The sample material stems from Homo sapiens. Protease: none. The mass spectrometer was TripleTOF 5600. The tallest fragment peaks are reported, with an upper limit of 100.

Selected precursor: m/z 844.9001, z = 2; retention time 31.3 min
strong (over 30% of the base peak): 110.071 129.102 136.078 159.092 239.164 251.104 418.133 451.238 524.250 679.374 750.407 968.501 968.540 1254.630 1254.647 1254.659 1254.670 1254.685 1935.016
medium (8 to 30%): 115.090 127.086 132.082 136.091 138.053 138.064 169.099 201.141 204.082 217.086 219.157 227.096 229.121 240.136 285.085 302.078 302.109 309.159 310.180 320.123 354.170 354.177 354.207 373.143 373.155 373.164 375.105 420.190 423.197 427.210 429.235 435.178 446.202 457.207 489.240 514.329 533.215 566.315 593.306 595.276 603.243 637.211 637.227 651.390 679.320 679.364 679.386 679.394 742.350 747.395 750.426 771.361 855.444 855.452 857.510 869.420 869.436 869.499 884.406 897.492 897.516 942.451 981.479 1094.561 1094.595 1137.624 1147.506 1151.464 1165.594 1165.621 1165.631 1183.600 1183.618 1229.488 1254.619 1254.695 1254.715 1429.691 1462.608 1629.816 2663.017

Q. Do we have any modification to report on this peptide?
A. No, there is none to report.

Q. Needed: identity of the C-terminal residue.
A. Aspartate, written D.

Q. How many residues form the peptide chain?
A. 16 residues.

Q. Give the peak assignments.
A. 1462.608 -> y14; 429.235 -> b4; 679.374 -> b6; 750.407 -> b7; 897.492 -> b8; 968.501 -> b9; 1183.618 -> b12; 1254.647 -> b13; 1094.561 -> b11-H2O; 1165.594 -> b12-H2O; 110.071 -> imm(H); 159.092 -> imm(W)

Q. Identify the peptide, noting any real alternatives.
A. LLSDLHAFAGSAAWDD [0.98]

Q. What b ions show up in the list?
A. b4, b6, b7, b8, b9, b12 and b13.